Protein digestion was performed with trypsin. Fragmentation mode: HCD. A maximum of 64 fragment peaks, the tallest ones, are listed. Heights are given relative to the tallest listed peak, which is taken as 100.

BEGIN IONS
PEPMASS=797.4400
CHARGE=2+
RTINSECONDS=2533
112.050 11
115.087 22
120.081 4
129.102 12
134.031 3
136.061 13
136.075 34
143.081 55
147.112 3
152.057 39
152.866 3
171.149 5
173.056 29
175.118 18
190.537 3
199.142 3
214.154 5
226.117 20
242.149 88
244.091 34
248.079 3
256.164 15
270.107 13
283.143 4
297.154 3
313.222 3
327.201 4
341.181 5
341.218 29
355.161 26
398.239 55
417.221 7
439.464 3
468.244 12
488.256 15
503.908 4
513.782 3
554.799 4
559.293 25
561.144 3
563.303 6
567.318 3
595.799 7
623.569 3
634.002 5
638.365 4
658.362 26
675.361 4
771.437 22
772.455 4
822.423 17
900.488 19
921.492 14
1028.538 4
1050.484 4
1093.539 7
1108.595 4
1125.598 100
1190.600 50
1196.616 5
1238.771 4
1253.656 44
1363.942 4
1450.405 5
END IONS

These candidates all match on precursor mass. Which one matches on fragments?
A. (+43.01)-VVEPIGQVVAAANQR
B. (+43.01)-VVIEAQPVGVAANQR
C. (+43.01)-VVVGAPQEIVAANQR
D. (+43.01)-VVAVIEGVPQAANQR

C. Totals of matched b and y ions: 7 for A, 7 for B, 15 for C and 6 for D.

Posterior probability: 99%
Explained peaks:
115.087	a1
143.081	b1
171.149	int VV-28
175.118	y1
199.142	int VV
214.154	a2
226.117	int PQ
242.149	b2
256.164	int VVG
297.154	int APQ
313.222	a3
327.201	int VVGA
341.218	b3
355.161	int PQE
398.239	b4
417.221	y3
468.244	int PQEI
488.256	y4
559.293	y5
563.303	y10^2+
658.362	y6
771.437	y7
900.488	y8
1028.538	y9
1125.598	y10
1253.656	y12